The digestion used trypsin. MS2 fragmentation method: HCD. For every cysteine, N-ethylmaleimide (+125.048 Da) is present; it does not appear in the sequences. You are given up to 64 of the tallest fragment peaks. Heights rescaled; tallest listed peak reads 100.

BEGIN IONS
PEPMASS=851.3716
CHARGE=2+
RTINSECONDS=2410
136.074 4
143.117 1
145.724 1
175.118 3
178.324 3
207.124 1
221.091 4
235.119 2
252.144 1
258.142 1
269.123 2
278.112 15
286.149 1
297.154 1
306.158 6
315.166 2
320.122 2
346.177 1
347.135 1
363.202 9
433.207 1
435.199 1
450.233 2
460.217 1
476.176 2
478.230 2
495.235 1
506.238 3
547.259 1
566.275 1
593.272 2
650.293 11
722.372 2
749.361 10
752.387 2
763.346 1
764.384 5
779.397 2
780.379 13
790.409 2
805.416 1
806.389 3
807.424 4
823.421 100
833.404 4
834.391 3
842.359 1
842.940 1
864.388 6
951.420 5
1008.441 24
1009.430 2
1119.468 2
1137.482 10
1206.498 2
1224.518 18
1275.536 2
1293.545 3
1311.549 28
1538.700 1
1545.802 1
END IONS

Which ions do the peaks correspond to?
136.07,Y immonium
175.12,y1
221.09,b2
258.14,int GLS
278.11,b3
306.16,y2
315.17,int GGLS
435.20,y3
450.23,a5
460.22,b5-18
478.23,b5
506.24,y4
593.27,y5
650.29,y6
749.36,y7
842.36,precursor-18^2+
864.39,y8
951.42,y9
1008.44,y10
1119.47,y11-18
1137.48,y11
1206.50,y12-18
1224.52,y12
1293.55,y13-18
1311.55,y13

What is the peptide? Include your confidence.
  YGGLSSEGSDVGSAEMR (prob. 0.99)